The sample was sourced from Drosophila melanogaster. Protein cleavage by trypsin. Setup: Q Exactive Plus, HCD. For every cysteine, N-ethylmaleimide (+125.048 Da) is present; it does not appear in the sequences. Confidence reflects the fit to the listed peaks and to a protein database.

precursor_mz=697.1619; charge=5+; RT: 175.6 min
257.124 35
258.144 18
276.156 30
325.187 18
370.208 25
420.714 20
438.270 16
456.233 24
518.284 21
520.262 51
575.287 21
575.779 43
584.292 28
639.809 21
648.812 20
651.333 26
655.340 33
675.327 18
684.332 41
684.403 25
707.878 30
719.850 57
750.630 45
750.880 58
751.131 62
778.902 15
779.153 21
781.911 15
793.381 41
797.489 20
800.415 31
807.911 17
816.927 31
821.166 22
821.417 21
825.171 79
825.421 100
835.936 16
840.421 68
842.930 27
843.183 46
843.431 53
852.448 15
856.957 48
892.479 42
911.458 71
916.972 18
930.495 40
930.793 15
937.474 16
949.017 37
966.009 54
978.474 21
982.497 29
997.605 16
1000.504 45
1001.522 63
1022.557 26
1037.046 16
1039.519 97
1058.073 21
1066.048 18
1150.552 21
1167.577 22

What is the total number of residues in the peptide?
Its length is 32 residues.

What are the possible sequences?
  LAANLPLNSERHPLQELFAAEQGAAGQHLEEK (99%)

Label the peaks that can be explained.
1039.519,y10
911.458,y8
840.421,y7
719.850,y14^2+
520.262,y10^2+
1000.504,y27^3+
575.779,y11-17^2+
892.479,b16^2+
793.381,y15^2+
684.332,y13^2+
949.017,b17^2+
257.124,int(AAN)
655.340,y5
276.156,y2
982.497,y9
584.292,y11^2+
1022.557,b18^2+
370.208,b4
456.233,y8^2+
1167.577,y11
978.474,y18^2+
1150.552,y11-17
518.284,y4
639.809,y12-18^2+
575.287,y11-18^2+
1058.073,b19^2+
648.812,y12^2+
420.714,y7^2+
675.327,y13-18^2+
325.187,int(NLP)
258.144,y2-18
438.270,int(NLPL)

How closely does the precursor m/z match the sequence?
The error is -0.5 ppm, given a calculated m/z of 697.1623.